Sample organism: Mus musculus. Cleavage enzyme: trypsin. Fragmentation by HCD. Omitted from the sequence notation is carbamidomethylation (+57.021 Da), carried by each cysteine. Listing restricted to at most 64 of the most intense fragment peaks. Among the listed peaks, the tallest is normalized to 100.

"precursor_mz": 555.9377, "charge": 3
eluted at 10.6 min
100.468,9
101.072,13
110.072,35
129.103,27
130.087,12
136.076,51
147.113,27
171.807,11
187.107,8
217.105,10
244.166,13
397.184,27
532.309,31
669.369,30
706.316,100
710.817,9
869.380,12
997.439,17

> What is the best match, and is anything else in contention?
1) (pyro)-QERPPDYQHSAQVK (0.99)

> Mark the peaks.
[(706.316, "b6"), (136.076, "Imm-Y"), (110.072, "Imm-H"), (532.309, "y5"), (669.369, "y6"), (129.103, "y1-H2O"), (397.184, "b3"), (147.113, "y1"), (997.439, "b8"), (101.072, "Imm-Q"), (869.380, "b7"), (130.087, "y1-NH3"), (710.817, "b12^2+")]